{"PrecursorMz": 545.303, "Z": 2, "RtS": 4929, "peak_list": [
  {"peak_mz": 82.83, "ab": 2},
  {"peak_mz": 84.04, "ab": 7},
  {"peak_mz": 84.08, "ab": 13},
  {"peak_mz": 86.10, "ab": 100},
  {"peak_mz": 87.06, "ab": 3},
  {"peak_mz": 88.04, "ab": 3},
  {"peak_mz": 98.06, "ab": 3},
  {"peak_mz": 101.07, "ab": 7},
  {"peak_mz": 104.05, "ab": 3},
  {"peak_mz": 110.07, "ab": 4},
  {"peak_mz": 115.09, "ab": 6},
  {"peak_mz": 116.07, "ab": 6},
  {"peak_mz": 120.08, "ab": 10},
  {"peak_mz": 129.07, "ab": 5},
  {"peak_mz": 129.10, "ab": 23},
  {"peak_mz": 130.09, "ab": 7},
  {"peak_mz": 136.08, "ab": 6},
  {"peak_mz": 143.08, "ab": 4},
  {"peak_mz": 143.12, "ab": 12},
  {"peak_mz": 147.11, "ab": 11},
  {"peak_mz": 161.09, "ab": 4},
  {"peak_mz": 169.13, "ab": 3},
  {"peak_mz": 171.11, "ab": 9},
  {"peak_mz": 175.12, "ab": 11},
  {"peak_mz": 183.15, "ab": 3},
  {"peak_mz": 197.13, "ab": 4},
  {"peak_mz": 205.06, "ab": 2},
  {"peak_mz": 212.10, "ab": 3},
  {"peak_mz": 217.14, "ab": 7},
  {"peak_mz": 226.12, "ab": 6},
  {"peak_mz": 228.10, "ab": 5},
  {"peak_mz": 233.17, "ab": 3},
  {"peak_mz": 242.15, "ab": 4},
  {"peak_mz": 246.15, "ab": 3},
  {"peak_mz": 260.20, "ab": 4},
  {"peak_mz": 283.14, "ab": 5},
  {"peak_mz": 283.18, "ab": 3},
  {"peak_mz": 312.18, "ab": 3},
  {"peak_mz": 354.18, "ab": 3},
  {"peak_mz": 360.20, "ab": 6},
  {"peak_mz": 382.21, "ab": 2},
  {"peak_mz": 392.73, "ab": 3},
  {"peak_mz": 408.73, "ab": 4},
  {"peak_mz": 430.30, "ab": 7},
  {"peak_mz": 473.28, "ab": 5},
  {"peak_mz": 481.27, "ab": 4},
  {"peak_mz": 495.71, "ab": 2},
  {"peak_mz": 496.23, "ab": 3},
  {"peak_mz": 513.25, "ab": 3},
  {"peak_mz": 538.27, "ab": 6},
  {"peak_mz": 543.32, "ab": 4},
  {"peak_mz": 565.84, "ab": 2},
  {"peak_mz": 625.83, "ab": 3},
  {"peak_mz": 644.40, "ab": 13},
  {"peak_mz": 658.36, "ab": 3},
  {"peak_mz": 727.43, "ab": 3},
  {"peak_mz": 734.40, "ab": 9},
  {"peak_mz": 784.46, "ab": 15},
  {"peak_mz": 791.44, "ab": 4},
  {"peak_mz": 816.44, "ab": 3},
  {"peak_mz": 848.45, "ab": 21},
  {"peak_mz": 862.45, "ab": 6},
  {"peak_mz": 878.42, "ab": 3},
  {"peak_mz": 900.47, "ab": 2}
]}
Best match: AGLGM[Oxidation]VDGILK
Certainty: confident, 99%
Formula: C47H84N12O15S | Calculated monoisotopic mass: 1088.5900 Da | Bonds covered: 7 of 10 | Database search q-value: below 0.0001
Interpreted peaks: y1+ +K 147.11; y2+ +L 260.20; y4+ +GI 430.30; y6+ +VD 644.40; y7+ +M[Oxidation] 791.44; y8+ +G 848.45; y9++ +L 481.27; b2+ +AG 129.07; b3+ +L 242.15; y1-H2O+ 129.10; y1-NH3+ 130.09; y7-CH4SO+ 727.43; y8-CH4SO+ 784.46; b5-CH4SO+ 382.21; a2+ 101.07; internal-GL-CO 143.12; internal-GL 171.11; internal-GM[Oxidation] 205.06; immonium K-NH3 84.08; immonium L/I 86.10; immonium D 88.04; immonium M 104.05
Likely interfering peptide: MKVFLIGANGQIGQR (3+, m/z 544.64): y1+ 175.12; y3+ 360.20; y4+ 473.28; y6+ 658.36; y9+ 900.47

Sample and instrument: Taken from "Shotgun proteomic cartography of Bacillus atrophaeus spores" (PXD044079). Derived from Bacillus atrophaeus ATCC 9372. Enzyme used for proteolysis: trypsin. Run on Q Exactive HF.